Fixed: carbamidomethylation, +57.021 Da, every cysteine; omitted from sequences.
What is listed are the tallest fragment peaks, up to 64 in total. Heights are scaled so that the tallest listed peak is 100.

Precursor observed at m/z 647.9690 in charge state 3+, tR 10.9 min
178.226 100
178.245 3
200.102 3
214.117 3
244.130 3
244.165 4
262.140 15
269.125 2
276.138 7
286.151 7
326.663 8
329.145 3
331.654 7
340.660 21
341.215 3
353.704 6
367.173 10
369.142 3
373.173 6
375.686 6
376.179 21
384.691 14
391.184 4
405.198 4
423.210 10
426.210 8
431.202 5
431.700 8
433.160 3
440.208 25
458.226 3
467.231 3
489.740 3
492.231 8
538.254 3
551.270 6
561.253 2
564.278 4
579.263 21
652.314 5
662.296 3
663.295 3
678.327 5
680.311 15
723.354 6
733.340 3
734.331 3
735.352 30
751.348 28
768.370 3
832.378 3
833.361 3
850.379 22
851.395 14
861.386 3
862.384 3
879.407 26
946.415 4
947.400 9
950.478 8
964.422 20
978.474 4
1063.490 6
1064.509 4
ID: ERHQEAQVNN[+0.9840]GVSTEDK - 99%
Elemental formula: C77H124N26O33
Monoisotopic mass: 1940.8824 Da
Share of listed intensity explained: 66%
Bond coverage: 14 of 16
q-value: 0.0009
Neutral mass: 1940.885 Da
Assignments: int. AQ (200.102) | int. VN (214.117) | y2-H2O (244.130) | y2 (262.140) | b2-NH3 (269.125) | b4 2+ (276.138) | b2 (286.151) | int. QEA (329.145) | b5-H2O 2+ (331.654) | b5 2+ (340.660) | b6-H2O 2+ (367.173) | y3-H2O (373.173) | b6 2+ (376.179) | y3 (391.184) | b3-H2O (405.198) | b3 (423.210) | b7-H2O 2+ (431.202) | int. STED (433.160) | b7 2+ (440.208) | b8 2+ (489.740) | y4 (492.231) | b9-NH3 2+ (538.254) | b4 (551.270) | y5-H2O (561.253) | y5 (579.263) | a5 (652.314) | b5-H2O (662.296) | y6 (678.327) | b5 (680.311) | a6 (723.354) | b6-H2O (733.340) | y7 (735.352) | b6 (751.348) | y8-NH3 (833.361) | y8 (850.379) | b7-NH3 (862.384) | b7 (879.407) | y9-H2O (946.415) | y9-NH3 (947.400) | a8 (950.478) | y9 (964.422) | b8 (978.474) | y10 (1063.490)

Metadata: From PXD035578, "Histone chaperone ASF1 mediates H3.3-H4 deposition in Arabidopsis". Species of origin: Arabidopsis thaliana. Conditions of this sample: strain: Col-0; method: IP-MS, 140 min gradient, Orbitrap. For digestion, trypsin was used. Tandem mass spectra were obtained by HCD.